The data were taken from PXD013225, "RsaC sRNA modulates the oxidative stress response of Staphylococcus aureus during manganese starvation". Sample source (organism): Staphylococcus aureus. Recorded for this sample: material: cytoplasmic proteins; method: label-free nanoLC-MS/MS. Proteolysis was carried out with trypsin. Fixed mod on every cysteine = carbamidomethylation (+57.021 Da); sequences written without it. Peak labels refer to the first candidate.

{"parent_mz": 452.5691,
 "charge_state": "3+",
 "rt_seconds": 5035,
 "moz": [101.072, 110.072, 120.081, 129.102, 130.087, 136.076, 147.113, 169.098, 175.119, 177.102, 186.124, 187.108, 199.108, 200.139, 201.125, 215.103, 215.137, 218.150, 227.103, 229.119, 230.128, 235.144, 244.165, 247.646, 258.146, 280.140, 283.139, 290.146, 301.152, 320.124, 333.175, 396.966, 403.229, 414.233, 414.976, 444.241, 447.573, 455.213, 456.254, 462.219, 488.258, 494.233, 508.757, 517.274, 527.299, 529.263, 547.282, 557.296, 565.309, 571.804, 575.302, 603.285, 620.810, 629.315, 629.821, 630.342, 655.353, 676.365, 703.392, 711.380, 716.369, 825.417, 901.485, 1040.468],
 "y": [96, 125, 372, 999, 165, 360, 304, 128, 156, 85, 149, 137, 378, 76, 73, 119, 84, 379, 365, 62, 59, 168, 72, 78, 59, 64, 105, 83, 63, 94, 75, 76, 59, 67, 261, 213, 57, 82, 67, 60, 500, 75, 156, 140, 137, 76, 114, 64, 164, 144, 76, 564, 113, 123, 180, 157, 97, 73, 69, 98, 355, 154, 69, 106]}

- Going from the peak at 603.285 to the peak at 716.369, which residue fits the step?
  The gap amounts to 113.084; the matching residue is leucine or isoleucine (L/I) at residue mass 113.084.

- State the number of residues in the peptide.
  Number of residues: 13.

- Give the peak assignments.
  175.119: y1, 488.258: y5, 603.285: y6, 716.369: y7, 901.485: y9, 508.757: y10²⁺, 565.309: y11²⁺, 629.821: y12²⁺, 227.103: b2, 455.213: b4, 620.810: y12-H2O²⁺, 199.108: a2, 301.152: DGK internal, 414.233: IDGK internal, 101.072: immonium Q

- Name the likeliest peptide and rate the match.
  PEIDGKLDGGAQR (99%)